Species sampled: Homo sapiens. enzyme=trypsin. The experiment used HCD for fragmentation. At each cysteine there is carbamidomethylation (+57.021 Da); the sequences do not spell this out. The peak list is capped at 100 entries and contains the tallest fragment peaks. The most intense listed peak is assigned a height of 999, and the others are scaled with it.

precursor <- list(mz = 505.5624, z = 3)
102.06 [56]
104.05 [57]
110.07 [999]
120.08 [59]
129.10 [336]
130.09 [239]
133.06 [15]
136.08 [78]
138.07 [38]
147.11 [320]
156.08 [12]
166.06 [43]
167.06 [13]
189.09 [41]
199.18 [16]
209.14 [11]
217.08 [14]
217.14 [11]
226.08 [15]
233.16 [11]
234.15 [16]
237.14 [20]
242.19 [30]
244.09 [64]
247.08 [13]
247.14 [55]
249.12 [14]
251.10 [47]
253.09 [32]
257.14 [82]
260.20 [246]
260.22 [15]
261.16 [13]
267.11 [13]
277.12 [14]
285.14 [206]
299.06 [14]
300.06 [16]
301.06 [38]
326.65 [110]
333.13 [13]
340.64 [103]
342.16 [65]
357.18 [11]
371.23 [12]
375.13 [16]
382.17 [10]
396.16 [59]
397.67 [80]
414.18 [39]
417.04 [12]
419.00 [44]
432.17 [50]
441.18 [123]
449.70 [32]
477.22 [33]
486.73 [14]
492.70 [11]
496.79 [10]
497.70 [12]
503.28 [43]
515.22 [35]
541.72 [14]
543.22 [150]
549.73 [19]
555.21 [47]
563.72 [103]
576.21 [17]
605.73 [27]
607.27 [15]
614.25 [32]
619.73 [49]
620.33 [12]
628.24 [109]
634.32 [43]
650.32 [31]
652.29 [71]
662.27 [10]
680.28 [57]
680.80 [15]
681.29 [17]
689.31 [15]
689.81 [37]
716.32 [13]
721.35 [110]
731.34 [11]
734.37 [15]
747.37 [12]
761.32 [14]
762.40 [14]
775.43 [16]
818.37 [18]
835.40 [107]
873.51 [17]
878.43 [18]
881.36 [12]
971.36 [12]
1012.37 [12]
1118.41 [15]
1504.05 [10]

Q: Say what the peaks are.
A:
147.11: y1 +K
260.20: y2 +L
503.28: y4 +NE
634.32: y5 +M
721.35: y6 +S
835.40: y7 +N
486.73: y8^2 +H
689.31: y11^2 +FEE
285.14: b2 +HF
414.18: b3 +E
543.22: b4 +E
680.28: b5 +H
340.64: b5^2
397.67: b6^2 +N
881.36: b7 +S
441.18: b7^2
563.72: b9^2 +MN
628.24: b10^2 +E
129.10: y1-H2O
130.09: y1-NH3
242.19: y2-H2O
371.23: y3-H2O
818.37: y7-NH3
607.27: y10-NH3^2
680.80: y11-NH3^2
396.16: b3-H2O
662.27: b5-H2O
432.17: b7-H2O^2
497.70: b8-H2O^2
555.21: b9-NH3^2
619.73: b10-NH3^2
257.14: a2
515.22: a4
226.08: int NE-H2O
244.09: int NE
249.12: int FE-CO
267.11: int EH
277.12: int FE
333.13: int NSM
357.18: int NEL
375.13: int MNE
102.06: immonium E
104.05: immonium M
110.07: immonium H
120.08: immonium F

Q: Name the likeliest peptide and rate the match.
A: HFEEHNSMNELK
Confidence: 99%
Not ruled out: none close